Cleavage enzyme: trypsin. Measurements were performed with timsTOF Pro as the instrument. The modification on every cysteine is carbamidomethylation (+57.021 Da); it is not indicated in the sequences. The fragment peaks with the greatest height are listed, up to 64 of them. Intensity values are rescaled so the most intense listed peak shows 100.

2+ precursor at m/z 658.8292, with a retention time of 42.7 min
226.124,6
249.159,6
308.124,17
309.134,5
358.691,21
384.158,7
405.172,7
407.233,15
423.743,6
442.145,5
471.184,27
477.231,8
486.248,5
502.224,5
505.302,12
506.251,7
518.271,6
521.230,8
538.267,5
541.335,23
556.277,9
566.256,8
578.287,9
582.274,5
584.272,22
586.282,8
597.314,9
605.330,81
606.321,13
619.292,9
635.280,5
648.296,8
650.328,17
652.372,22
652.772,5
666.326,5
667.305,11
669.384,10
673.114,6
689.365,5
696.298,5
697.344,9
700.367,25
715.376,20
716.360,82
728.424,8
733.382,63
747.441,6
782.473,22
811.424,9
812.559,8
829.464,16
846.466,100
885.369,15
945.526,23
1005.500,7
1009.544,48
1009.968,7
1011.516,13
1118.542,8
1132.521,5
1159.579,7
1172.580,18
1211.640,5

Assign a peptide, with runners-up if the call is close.
SGYYIQPTLM[Oxidation]K
Certainty: 99%

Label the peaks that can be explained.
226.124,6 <unassigned>
249.159,6 <unassigned>
308.124,17 <b3>
309.134,5 <unassigned>
358.691,21 <y6-NH3++>
384.158,7 <unassigned>
405.172,7 <unassigned>
407.233,15 <y3>
423.743,6 <y7++>
442.145,5 <unassigned>
471.184,27 <b4>
477.231,8 <unassigned>
486.248,5 <unassigned>
502.224,5 <unassigned>
505.302,12 <unassigned>
506.251,7 <unassigned>
518.271,6 <unassigned>
521.230,8 <unassigned>
538.267,5 <unassigned>
541.335,23 <y5-CH4SO>
556.277,9 <a5>
566.256,8 <b5-H2O>
578.287,9 <y9-NH3++>
582.274,5 <unassigned>
584.272,22 <b5>
586.282,8 <unassigned>
597.314,9 <unassigned>
605.330,81 <y5>
606.321,13 <y10-H2O++>
619.292,9 <unassigned>
635.280,5 <unassigned>
648.296,8 <unassigned>
650.328,17 <p-NH3++>
652.372,22 <unassigned>
652.772,5 <unassigned>
666.326,5 <unassigned>
667.305,11 <unassigned>
669.384,10 <unassigned>
673.114,6 <unassigned>
689.365,5 <unassigned>
696.298,5 <unassigned>
697.344,9 <unassigned>
700.367,25 <unassigned>
715.376,20 <y6-H2O>
716.360,82 <y6-NH3>
728.424,8 <unassigned>
733.382,63 <y6>
747.441,6 <unassigned>
782.473,22 <y7-CH4SO>
811.424,9 <unassigned>
812.559,8 <unassigned>
829.464,16 <y7-NH3>
846.466,100 <y7>
885.369,15 <unassigned>
945.526,23 <unassigned>
1005.500,7 <b9-H2O>
1009.544,48 <y8>
1009.968,7 <unassigned>
1011.516,13 <unassigned>
1118.542,8 <unassigned>
1132.521,5 <unassigned>
1159.579,7 <unassigned>
1172.580,18 <y9>
1211.640,5 <unassigned>

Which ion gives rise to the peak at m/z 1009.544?
The peak at m/z 1009.544 is the ion y8, which here means the last 8 residues (YIQPTLMK), charge 1+.

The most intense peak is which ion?
It is y7 at m/z 846.466: the last 7 residues (IQPTLMK), charge 1+.

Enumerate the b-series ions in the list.
b3, b4 and b5.

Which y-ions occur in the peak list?
y3, y5, y6, y7, y8 and y9.